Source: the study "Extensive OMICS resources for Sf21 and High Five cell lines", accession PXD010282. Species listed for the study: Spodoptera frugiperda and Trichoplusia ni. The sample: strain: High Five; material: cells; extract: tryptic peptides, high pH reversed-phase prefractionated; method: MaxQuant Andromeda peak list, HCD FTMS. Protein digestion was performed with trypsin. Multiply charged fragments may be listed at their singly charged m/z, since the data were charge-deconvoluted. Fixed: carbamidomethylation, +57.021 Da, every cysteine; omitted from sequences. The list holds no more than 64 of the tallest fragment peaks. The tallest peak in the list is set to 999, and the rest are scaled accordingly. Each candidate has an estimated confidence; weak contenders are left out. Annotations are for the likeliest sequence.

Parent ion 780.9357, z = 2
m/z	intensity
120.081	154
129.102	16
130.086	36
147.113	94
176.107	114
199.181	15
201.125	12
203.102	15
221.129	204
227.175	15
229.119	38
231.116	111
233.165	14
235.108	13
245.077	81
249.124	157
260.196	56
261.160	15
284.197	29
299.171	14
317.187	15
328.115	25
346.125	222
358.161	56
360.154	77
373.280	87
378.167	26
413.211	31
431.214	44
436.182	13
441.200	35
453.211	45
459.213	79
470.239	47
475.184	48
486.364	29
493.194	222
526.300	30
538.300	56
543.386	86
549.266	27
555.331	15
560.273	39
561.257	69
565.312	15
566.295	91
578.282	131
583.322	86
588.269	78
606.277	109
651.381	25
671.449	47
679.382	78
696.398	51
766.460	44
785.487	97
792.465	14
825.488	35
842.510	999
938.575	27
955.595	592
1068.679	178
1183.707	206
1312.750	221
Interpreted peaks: y1 = 147.11, y2 = 260.20, y3 = 373.28, y4 = 486.36, y5 = 543.39, y6 = 671.45, y7 = 785.49, y8 = 842.51, y9 = 955.60, y10 = 1068.68, y11 = 1183.71, y12 = 1312.75, b2 = 249.12, b3 = 378.17, b4 = 493.19, b5 = 606.28, y1-H2O = 129.10, y1-NH3 = 130.09, y8-NH3 = 825.49, y9-NH3 = 938.58, b2-H2O = 231.12, b3-H2O = 360.15, b4-H2O = 475.18, b5-H2O = 588.27, a2 = 221.13, a5 = 578.28, internal LI-CO = 199.18, internal DL-CO = 201.13, internal LI = 227.18, internal DL = 229.12, internal ED = 245.08, internal LIG = 284.20, internal QGL = 299.17, internal TED-H2O = 328.12, internal TED = 346.13, internal EDL = 358.16, internal TEDL = 459.21, immonium F = 120.08
Leading candidate: FTEDLIGNQGLLIK
Chance of being right: 99%
Also possible: none in contention
Modified residues: none
Chemical formula: C71H117N17O22
Calculated mass: 1559.8559 Da
Backbone bonds with an ion: 12 of 13
From protein: HEAT repeat-containing protein 6 (LOC113499079, A0A7E5W3L4)
Residues: 135-148
Protein's organism: Trichoplusia ni
Order taken from the database: F1-T2